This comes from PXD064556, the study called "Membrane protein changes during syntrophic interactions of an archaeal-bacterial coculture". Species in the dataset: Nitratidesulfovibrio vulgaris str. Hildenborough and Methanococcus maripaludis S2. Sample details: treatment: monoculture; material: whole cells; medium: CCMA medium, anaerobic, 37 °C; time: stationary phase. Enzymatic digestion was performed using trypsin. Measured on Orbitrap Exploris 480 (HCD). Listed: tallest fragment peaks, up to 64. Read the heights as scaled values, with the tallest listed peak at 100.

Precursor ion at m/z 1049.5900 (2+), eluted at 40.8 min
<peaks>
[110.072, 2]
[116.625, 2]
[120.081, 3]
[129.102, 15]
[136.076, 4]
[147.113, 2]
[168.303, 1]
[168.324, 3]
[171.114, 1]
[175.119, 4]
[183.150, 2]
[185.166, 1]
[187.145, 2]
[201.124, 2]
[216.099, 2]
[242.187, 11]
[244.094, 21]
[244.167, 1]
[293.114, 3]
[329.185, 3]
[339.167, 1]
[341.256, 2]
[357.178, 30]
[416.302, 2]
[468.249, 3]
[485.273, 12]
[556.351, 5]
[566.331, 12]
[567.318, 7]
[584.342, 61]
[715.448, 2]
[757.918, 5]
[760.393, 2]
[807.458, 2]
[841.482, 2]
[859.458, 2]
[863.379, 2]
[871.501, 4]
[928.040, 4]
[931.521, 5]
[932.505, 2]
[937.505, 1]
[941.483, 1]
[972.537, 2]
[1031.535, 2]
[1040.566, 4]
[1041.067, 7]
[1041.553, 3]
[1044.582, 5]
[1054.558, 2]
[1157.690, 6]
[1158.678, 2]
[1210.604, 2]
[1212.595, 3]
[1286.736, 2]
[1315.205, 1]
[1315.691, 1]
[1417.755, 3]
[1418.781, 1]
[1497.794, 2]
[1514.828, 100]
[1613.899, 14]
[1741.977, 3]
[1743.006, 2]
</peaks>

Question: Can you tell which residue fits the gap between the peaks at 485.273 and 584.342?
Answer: With a residue mass of 99.068, valine (V) matches the gap of 99.069.

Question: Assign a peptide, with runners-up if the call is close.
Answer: NELKVPMELISEVAELKR
Match probability: 99%

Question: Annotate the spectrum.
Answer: y13 (1514.83) | b5 (584.34) | b3 (357.18) | b2 (244.09) | y14 (1613.90) | b5-18 (566.33) | b4 (485.27) | int. LK (242.19) | b5-17 (567.32) | p-17^2 (1041.07) | y10 (1157.69) | y8 (931.52) | a5 (556.35) | y13^2 (757.92) | y15^2 (871.50) | y16^2 (928.04) | y1 (175.12) | a3 (329.19) | y15 (1741.98) | b4-17 (468.25) | y14^2 (807.46) | y11 (1286.74) | int. LKV (341.26) | y13-17 (1497.79) | a2 (216.10) | y3 (416.30) | y6 (715.45) | int. IS (201.12) | b9 (1054.56) | b8 (941.48) | b3-18 (339.17) | int. VA (171.11)